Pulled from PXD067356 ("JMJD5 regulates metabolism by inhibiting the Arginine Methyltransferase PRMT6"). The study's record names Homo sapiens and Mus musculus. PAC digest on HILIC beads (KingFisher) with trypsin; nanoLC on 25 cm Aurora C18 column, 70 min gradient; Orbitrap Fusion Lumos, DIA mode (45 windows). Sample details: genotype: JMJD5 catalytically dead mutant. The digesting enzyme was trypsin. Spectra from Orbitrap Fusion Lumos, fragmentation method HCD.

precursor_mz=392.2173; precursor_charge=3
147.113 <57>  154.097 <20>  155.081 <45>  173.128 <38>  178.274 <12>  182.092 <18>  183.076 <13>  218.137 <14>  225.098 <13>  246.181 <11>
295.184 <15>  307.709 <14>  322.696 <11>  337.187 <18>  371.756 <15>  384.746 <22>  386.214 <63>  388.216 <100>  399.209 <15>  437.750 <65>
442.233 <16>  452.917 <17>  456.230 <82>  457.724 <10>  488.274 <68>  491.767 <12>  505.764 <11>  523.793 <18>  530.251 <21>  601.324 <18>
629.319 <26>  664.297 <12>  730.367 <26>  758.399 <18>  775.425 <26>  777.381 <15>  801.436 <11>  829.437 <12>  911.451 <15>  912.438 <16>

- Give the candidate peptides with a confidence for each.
  QATVMRQNVK
Estimated probability: 99%

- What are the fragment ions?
    388.216 y(6)++
  456.230 b(8)-H2O++
  437.750 y(7)++
  386.214 prec-H2O+++
  147.113 y(1)+
  775.425 y(6)+
  530.251 int MRQN
  758.399 y(6)-NH3+
  182.092 b(2)-H2O+
  523.793 y(9)++
  912.438 b(8)-NH3+
  911.451 b(8)-H2O+
  399.209 b(7)-H2O++
  183.076 b(2)-NH3+
  246.181 y(2)+
  322.696 y(5)++
  505.764 b(9)-H2O++

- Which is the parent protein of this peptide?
  HEAT repeat-containing protein 5B (HEATR5B, Q9P2D3, Homo sapiens), residues 254 to 263 (shared; other genes: 1).